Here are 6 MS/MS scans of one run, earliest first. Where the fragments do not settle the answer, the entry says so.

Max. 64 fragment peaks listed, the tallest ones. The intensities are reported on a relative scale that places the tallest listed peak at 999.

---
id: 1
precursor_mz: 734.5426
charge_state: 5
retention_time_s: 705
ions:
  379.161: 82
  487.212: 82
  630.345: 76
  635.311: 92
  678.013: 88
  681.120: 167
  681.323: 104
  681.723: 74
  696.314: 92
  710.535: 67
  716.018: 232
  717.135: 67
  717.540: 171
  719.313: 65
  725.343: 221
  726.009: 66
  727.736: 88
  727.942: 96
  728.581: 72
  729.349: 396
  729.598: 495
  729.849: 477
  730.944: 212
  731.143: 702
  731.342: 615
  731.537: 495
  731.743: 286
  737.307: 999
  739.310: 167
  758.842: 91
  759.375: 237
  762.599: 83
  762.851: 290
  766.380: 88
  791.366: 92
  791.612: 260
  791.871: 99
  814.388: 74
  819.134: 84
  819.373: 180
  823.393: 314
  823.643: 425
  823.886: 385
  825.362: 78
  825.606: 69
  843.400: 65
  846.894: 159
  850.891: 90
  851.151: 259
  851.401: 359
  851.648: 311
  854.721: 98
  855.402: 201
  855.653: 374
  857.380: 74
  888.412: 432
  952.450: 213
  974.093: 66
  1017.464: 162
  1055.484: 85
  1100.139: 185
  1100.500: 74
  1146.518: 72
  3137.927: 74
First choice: SYQKN[Deamidated]DWRDAEENKKEDKEKEEEEEEKPK
Estimated confidence: moderate, 80%
Alternative assignments: SYQKNDWRDAEEN[Deamidated]KKEDKEKEEEEEEKPK (very low, 5%)
The site of the modification is ambiguous.
Species: Homo sapiens
Identified fragments under the best match:
- b6, 737.307
- p-NH3(5+), 731.143
- p-NH3(5+) 13C, 731.342
- p-NH3(5+) 13C2, 731.537
- y14(2+), 888.412
- y13(2+), 823.886
- p-NH3(5+) 13C3, 731.743
- y6, 759.375
- y17(3+), 716.018
- y15(2+), 952.450
- p-H2O(5+), 730.944
- y8, 1017.464
- y15(3+), 635.311
- y12(2+), 766.380
- y16(3+), 678.013
- b3, 379.161
- internal QKN[Deamidated]D, 487.212
- y5, 630.345
- y9, 1146.518
- y28(5+), 717.135
- b6-H2O, 719.313

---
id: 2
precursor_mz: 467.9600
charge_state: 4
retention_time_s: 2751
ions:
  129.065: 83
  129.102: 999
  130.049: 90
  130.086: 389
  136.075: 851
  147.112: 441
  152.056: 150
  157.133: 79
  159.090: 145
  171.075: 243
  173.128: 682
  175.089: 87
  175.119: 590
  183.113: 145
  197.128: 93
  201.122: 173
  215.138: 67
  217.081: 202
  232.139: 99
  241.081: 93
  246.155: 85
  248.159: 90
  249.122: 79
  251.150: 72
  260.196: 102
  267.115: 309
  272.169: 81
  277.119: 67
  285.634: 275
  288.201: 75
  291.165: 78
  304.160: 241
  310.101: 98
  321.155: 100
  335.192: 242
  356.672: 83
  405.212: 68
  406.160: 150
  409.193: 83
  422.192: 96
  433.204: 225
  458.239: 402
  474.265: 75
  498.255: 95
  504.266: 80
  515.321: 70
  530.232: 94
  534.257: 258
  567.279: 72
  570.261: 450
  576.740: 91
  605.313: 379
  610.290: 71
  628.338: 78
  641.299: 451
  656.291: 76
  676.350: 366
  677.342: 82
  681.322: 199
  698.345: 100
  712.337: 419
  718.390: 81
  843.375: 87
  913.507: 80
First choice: KFEEFQ[Deamidated]TDMAAHEER
Estimated confidence: low, 50%
Alternative assignments: KFEEFQTDMAAHEER as its M+1 isotope (low, 50%)
A deamidated peptide is hard to tell from a heavier isotope of the unmodified one.
Species: Homo sapiens
Identified fragments under the best match:
- y1, 175.119
- y5, 641.299
- y4, 570.261
- y6, 712.337
- y4(2+), 285.634
- b4, 534.257
- y2, 304.160
- y3, 433.204
- b5, 681.322
- internal FEE, 406.160
- y5(2+), 321.155
- y7(2+), 422.192
- y9(2+), 530.232
- y7, 843.375
- y6(2+), 356.672
- b3, 405.212
- y4-NH3(2+), 277.119

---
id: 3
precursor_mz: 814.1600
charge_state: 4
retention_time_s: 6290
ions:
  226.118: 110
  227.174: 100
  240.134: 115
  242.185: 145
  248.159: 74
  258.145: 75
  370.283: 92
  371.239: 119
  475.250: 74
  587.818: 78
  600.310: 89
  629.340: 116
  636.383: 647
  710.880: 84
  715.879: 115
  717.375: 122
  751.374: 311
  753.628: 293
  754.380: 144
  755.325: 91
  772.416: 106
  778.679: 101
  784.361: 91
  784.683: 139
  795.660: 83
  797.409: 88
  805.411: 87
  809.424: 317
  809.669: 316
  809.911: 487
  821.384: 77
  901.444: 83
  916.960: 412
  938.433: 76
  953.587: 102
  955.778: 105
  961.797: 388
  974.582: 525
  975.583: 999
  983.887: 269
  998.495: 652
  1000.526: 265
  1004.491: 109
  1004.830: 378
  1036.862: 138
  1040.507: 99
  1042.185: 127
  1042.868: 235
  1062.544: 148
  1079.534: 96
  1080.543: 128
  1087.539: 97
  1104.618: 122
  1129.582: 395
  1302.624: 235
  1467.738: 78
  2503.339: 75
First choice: KLKGTEDEVEKYSESVKEAQEKLEQAEK as its M+1 isotope
Estimated confidence: high, 90%
Alternative assignments: nothing close
Monoisotopic mass: 3251.6409 Da | Species: Homo sapiens
Identified fragments:
- y17(2+), 998.495
- b14-H2O(2+), 809.911
- y16(2+), 916.960
- b10, 1129.582
- y25(3+), 961.797
- y26(3+) 13C, 1004.830
- p-H2O(4+), 809.424
- p-NH3(4+), 809.669
- b9, 1000.526
- y18(2+), 1062.544
- b2, 242.185
- b13(2+), 754.380
- y27(3+), 1042.185
- y6, 717.375
- b11(2+), 629.340
- y12(2+), 715.879
- y26(3+), 1004.491
- b7, 772.416
- b18(2+), 1040.507
- b3, 370.283
- b12(2+), 710.880
- b7(3+), 258.145
- y4, 475.250

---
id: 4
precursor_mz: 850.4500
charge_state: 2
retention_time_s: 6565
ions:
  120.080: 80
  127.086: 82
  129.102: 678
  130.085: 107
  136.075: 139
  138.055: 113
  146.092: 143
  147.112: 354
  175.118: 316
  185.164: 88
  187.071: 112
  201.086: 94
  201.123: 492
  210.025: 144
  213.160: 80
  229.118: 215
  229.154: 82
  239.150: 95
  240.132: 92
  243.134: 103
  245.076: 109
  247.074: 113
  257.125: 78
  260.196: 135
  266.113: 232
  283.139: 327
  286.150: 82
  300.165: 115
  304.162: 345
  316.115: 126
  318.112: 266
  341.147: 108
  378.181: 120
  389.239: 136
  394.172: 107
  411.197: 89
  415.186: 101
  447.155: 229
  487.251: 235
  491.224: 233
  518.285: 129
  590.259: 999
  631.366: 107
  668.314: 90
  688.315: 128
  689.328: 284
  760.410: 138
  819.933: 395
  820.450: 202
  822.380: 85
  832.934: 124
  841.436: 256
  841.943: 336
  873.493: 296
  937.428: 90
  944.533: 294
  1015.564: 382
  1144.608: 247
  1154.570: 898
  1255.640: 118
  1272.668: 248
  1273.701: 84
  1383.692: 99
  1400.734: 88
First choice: [Carbamyl]-QKQQEAALELEELK
Estimated confidence: very high, 99%
Alternative assignments: nothing close
Monoisotopic mass: 1698.8788 Da | Species: Homo sapiens
Identified fragments:
- y1-H2O, 129.102
- y9, 1015.564
- y1, 147.112
- p-NH3(2+), 841.943
- b2-NH3, 283.139
- y7, 873.493
- y8, 944.533
- p-H2O(2+), 841.436
- y11, 1272.668
- y10, 1144.608
- y6, 760.410
- y3, 389.239
- y2, 260.196
- y4, 518.285
- y11-NH3, 1255.640
- b2, 300.165
- y1-NH3, 130.085
- y5, 631.366
- y12-NH3, 1383.692
- b3-NH3, 411.197
- y12, 1400.734

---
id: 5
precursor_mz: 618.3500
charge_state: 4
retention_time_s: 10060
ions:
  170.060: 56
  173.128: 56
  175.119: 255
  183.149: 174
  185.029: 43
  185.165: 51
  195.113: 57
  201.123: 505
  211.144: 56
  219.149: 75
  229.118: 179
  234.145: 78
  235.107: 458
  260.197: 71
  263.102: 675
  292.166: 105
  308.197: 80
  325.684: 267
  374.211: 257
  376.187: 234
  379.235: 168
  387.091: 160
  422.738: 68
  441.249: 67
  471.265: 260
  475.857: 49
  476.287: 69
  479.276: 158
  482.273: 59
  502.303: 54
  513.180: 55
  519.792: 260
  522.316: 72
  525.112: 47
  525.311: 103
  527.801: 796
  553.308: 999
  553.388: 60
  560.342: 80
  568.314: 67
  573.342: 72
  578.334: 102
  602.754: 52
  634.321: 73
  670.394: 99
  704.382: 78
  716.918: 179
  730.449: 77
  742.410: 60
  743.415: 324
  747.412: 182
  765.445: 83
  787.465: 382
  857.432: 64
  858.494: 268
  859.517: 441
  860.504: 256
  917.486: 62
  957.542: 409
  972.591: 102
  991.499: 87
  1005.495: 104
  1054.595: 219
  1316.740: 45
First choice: KGGAPAAPPPPPPPLAPPLIMENLK
Estimated confidence: very high, 99%
Alternative assignments: nothing close
Monoisotopic mass: 2469.3818 Da | Species: Homo sapiens
Identified fragments:
- b7, 553.308
- y9(2+), 527.801
- y8, 957.542
- b8(2+), 325.684
- b11(2+), 471.265
- b12(2+), 519.792
- b9(2+), 374.211
- y9, 1054.595
- b9, 747.412
- y13(2+), 716.918
- internal PL-CO, 183.149
- internal PPLA, 379.235
- y8(2+), 479.276
- internal PPP, 292.166
- a7, 525.311
- y14(2+), 765.445
- internal PPL, 308.197
- y5, 634.321
- internal PPPPLA, 573.342
- y2, 260.197
- internal PPPLA, 476.287
- b10(2+), 422.738
- b13(2+), 568.314
- b6, 482.273
- internal PP, 195.113
- internal PL, 211.144
- internal PPPPL, 502.303

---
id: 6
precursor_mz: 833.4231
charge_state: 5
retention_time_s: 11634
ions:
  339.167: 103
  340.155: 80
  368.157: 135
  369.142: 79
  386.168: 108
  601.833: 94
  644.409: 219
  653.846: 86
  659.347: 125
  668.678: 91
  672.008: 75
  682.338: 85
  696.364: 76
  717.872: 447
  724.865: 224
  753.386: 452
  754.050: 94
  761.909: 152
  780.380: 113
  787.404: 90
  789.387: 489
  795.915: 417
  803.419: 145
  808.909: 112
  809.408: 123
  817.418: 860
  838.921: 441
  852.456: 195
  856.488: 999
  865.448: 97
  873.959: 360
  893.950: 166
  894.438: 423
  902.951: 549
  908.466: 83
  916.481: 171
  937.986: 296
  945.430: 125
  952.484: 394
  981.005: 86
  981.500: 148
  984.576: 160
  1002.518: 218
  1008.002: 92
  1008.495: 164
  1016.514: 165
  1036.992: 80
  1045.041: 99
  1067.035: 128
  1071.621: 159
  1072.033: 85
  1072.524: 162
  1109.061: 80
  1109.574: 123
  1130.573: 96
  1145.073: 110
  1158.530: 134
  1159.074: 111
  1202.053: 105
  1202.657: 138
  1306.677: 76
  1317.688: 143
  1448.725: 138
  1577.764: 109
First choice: [Carbamyl]-KVHEEEIRELQAQLQEQQVQVEMDMSKPDLTAALR
Estimated confidence: very high, 99%
Alternative assignments: nothing close
Monoisotopic mass: 4162.0787 Da | Species: Homo sapiens
Identified fragments:
- y8, 856.488
- b13(2+), 817.418
- y16(2+), 902.951
- y14(2+), 789.387
- b12(2+), 753.386
- b11(2+), 717.872
- y15(2+), 838.921
- y16-NH3(2+), 894.438
- y17(2+), 952.484
- b14(2+), 873.959
- b15(2+), 937.986
- y13(2+), 724.865
- y6, 644.409
- b16(2+), 1002.518
- y16-H2O(2+), 893.950
- y18(2+), 1016.514
- y18-NH3(2+) 13C, 1008.495
- y9, 984.576
- y10, 1071.621
- y12, 1317.688
- y13, 1448.725
- y11, 1202.657
- internal QEQ-H2O, 368.157
- y12(2+), 659.347
- b13-NH3(2+) 13C, 809.408
- y14-H2O(2+), 780.380
- b13-NH3(2+), 808.909
- y20(2+), 1145.073
- y14, 1577.764
- internal QEQ, 386.168
- b14-NH3(2+), 865.448
- b18(2+), 1130.573
- y11(2+), 601.833
- b18(3+), 754.050
- y18-NH3(2+), 1008.002
- b16(3+), 668.678
- b10(2+), 653.846
- y19-NH3(2+), 1072.033
- b10, 1306.677

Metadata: organism=Homo sapiens. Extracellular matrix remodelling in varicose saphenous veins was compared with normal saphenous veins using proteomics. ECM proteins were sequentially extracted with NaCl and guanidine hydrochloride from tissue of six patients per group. Sample details: material: saphenous vein tissue; clinical group: varicose vein; extract: 4 M guanidine hydrochloride extract. Enzyme used for proteolysis: trypsin. Fragmentation was carried out by HCD.